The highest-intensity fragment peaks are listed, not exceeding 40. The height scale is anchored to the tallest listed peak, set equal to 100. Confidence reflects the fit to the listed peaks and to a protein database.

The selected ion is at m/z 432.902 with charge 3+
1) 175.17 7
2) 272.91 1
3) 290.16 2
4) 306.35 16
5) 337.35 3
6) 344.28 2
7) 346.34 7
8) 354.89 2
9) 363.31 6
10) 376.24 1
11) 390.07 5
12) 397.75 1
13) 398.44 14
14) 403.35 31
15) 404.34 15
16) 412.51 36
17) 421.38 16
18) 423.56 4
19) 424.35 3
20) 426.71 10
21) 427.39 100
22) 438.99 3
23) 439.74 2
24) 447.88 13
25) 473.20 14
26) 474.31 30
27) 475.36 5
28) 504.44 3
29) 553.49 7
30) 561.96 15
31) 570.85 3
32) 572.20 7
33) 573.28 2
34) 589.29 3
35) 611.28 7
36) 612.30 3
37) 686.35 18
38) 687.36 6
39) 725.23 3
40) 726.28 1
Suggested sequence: [+229.1629]-NEVNHAIDR (prob. 99%)
Mods: a TMT 6/10/11-plex tag on the N-terminus
Calculated mass: 1295.6785 Da
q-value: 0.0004
From protein: Leucine-rich repeat-containing protein 1 (LRRC1, Q9BTT6)
Stretches of unproven order: none
Ion assignments:
ion	m/z
b5^2 or y7^2	412.51
y3	403.35
y4	474.31
b4	686.35
y5^2	306.35
b8^2	561.96
b2	473.20
b6^2	447.88
y1	175.17
b3	572.20
y5	611.28
y6^2	363.31
b4 iso1	687.36
y4 iso1	475.36
b7^2	504.44
y6	725.23
y5 iso1	612.30
y2	290.16
b1	344.28
b3 iso1	573.28
y6 iso1	726.28

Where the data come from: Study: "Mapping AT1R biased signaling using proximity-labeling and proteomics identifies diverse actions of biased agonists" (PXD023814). The biological material was derived from Homo sapiens. Conditions of this sample: material: cells (streptavidin-enriched proximity-labeled proteins); genotype: doxycycline-inducible AT1R-APEX overexpression; extract: biotin-streptavidin enrichment; method: TMT multiplexed labeling, Orbitrap. Digested with trypsin. The method of fragmentation was CID. Fragment m/z values are accurate only to about 0.5.